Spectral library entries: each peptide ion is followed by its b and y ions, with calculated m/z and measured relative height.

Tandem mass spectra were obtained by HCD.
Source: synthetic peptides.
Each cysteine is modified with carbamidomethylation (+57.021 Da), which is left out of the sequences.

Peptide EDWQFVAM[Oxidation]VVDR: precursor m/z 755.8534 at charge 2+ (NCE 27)
1266.630,3 y10
1080.551,30 y9
1023.424,2 b8
952.492,100 y8
876.389,3 b7
805.424,70 y7
706.355,83 y6
635.318,21 y5
633.819,13 y10++
559.215,13 b4
540.779,4 y9++
488.283,13 y4
431.156,13 b3
389.214,13 y3
290.146,14 y2
245.077,6 b2
175.119,9 y1

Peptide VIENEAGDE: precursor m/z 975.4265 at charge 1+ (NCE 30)
713.346,15 b7
656.325,23 b6
634.231,14 y6
585.288,100 b5
520.189,21 y5
456.245,49 b4
391.146,47 y4
342.202,46 b3
263.087,15 y2
213.160,84 b2
148.060,20 y1

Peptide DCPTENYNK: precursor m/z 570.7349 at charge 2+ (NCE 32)
865.405,100 y7
768.352,15 y6
667.305,10 y5
538.262,9 y4
513.221,2 y8++
433.206,35 y7++
424.219,5 y3
276.065,29 b2
261.156,5 y2
147.113,3 y1

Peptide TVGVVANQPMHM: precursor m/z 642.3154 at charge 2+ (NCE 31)
1083.507,96 y10
1026.486,9 y9
927.418,99 y8
828.349,79 y7
757.312,33 y6
643.269,6 y5
515.211,100 y4
464.212,7 y8++
456.282,8 b5
418.158,5 y3
414.678,1 y7++
357.213,40 b4
287.117,34 y2
258.145,93 b3
201.123,76 b2
150.058,2 y1

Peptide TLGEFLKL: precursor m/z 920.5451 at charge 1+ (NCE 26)
789.451,54 b7
706.413,52 y6
661.356,100 b6
548.271,88 b5
520.349,43 y4
401.203,37 b4
373.281,32 y3
260.197,49 y2
215.139,6 b2

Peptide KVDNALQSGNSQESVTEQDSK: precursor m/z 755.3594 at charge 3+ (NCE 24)
1371.650,4 b13
1242.607,6 b12
1237.554,7 y11
1150.522,14 y10
1114.549,14 b11
1027.517,20 b10
1022.464,60 y9
913.474,13 b9
894.424,33 b17++
893.421,83 y8
856.452,15 b8
812.358,9 y15++
806.389,26 y7
779.379,4 b15++
769.420,39 b7
748.329,5 y14++
729.845,10 b14++
707.321,100 y6
686.329,24 b13++
641.362,38 b6
621.807,8 b12++
619.281,4 y11++
606.273,23 y5
575.765,4 y10++
557.778,33 b11++
528.278,20 b5
514.262,6 b10++
477.230,18 y4
457.241,5 b4
428.730,3 b8++
385.214,3 b7++
349.172,19 y3
343.198,7 b3
321.184,4 b6++
234.145,15 y2
228.171,5 b2
147.113,4 y1

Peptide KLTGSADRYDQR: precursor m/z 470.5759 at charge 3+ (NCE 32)
641.313,63 y11++
584.771,94 y10++
581.268,3 y4
554.275,6 b10++
534.247,14 y9++
505.736,2 y8++
418.204,2 y3
369.188,13 y5++
303.178,100 y2
242.186,5 b2
175.119,6 y1

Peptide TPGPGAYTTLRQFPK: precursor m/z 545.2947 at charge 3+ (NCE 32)
1281.695,1 y11
1153.636,3 y9
990.573,7 y8
889.525,4 y7
788.478,2 y6
766.915,12 y14++
718.388,100 y13++
695.859,9 b13++
689.878,60 y12++
641.351,37 y11++
622.325,6 b12++
612.840,7 y10++
577.322,9 y9++
558.296,3 b11++
495.790,2 y8++
481.241,2 b6
391.234,3 y3
256.129,8 b3
244.166,26 y2
199.108,18 b2
147.113,13 y1

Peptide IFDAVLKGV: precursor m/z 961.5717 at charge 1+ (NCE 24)
844.493,38 b8
787.471,45 b7
701.419,6 y7
659.376,85 b6
586.392,11 y6
546.292,100 b5
515.355,5 y5
447.224,27 b4
416.287,37 y4
376.187,7 b3
303.203,33 y3

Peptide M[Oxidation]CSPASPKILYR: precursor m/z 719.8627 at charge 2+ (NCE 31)
1291.683,3 y11
1264.606,1 b11
1131.652,39 y10
1044.620,100 y9
988.459,3 b9
947.567,11 y8
876.530,19 y7
789.498,36 y6
650.227,4 b6
646.345,8 y11++
566.330,24 y10++
564.350,7 y4
563.195,3 b5
522.814,29 y9++
451.266,14 y3
438.769,4 y7++
395.105,32 b3
338.182,6 y2
308.073,60 b2
175.119,12 y1

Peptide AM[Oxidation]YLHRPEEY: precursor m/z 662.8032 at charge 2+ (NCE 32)
1106.526,64 y8
1014.483,2 b8
943.463,54 y7
830.379,100 y6
788.387,9 b6
693.320,43 y5
632.286,4 b5
627.285,9 y9++
572.266,7 b9++
553.767,16 y8++
537.219,14 y4
507.745,4 b8++
495.227,3 b4
472.235,12 y7++
415.693,17 y6++
394.697,1 b6++
382.143,30 b3
311.124,2 y2
219.080,46 b2
182.081,9 y1

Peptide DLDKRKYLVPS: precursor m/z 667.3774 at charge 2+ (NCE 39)
1131.652,7 b9
1032.584,11 b8
990.609,2 y8
919.500,6 b7
756.436,4 b6
628.341,3 b5
566.330,6 b9++
516.795,9 b8++
460.253,2 b7++
302.171,3 y3
229.118,3 b2
203.103,100 y2

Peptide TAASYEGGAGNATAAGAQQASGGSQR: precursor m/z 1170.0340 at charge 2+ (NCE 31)
1845.843,15 y21
1716.801,34 y20
1659.779,18 y19
1602.758,14 y18
1531.721,53 y17
1474.699,17 y16
1360.656,37 y15
1289.619,66 y14
1188.572,70 y13
1151.496,2 b13
1117.534,78 y12
1050.449,13 b12
1046.497,100 y11
989.476,20 y10
979.412,7 b11
923.425,2 y21++
918.439,32 y9
858.904,3 y20++
808.347,7 b9
790.380,36 y8
737.310,6 b8
662.322,40 y7
623.267,7 b6
591.284,48 y6
504.252,29 y5
494.225,3 b5
447.231,10 y4
390.210,7 y3
331.161,6 b4
303.178,7 y2
244.129,8 b3
175.119,10 y1
173.092,10 b2

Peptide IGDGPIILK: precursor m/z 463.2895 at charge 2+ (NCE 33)
812.488,100 y8
755.466,25 y7
666.382,7 b7
640.439,35 y6
583.418,7 y5
553.298,19 b6
486.365,1 y4
440.214,12 b5
373.281,14 y3
343.161,2 b4
286.140,3 b3
260.197,11 y2
171.113,15 b2
147.113,10 y1